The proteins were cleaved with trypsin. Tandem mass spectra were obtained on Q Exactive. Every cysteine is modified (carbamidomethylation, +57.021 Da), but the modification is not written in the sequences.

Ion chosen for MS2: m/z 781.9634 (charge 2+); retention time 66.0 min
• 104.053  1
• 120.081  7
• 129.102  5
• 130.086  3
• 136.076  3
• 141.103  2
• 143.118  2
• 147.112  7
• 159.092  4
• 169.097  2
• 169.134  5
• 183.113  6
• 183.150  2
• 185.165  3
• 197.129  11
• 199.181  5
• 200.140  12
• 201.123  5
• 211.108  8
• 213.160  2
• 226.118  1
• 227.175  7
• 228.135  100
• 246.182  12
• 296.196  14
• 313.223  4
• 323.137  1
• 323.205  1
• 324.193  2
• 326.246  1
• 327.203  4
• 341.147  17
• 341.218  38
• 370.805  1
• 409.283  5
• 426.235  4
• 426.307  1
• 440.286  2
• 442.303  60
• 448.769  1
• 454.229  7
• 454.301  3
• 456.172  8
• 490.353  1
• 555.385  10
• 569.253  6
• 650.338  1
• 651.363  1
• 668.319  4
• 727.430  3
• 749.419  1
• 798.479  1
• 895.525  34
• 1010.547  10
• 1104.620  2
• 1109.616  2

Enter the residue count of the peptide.
15 residues.

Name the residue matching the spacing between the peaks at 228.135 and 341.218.
The gap equals 113.083 and corresponds to leucine or isoleucine (L/I), which has a residue mass of 113.084.

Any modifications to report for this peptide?
No.

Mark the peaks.
y1 +K = 147.112, y2 +V = 246.182, y4 +PV = 442.303, y5 +I = 555.385, y7 +GD = 727.430, y8 +A = 798.479, y9 +P = 895.525, y10 +D = 1010.547, y11 +V = 1109.616, b2 +LN = 228.135, b3 +I = 341.218, b4 +L = 454.301, y1-H2O = 129.102, y1-NH3 = 130.086, b2-NH3 = 211.108, b3-H2O = 323.205, b3-NH3 = 324.193, b6-NH3 = 651.363, a2 = 200.140, a3 = 313.223, a4 = 426.307, int(PA-CO) = 141.103, int(PA) = 169.097, int(PV-CO) = 169.134, int(LV-CO) = 185.165, int(PV) = 197.129, int(IL-CO) = 199.181, int(LV) = 213.160, int(PAG) = 226.118, int(IL) = 227.175, int(PVV) = 296.196, int(ILV) = 326.246, int(DPAG) = 341.147, int(IPVV) = 409.283, int(NILV) = 440.286, int(PAGDI) = 454.229

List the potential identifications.
LNILVDPAGDIPVVK (99%)

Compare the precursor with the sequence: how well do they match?
The theoretical m/z is 781.9612, which gives an error of +2.8 ppm.

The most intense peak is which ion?
Assignment for m/z 228.135: b2, i.e. the first 2 residues (LN), charge 1+.

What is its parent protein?
Ig-like domain-containing protein (FUT82_04270, A0AAE6IS66, Treponema phagedenis), residues 1952 to 1966; the same sequence is also encoded elsewhere (other genes: 1).

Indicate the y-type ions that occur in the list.
y1, y2, y4, y5, y7, y8, y9, y10 and y11.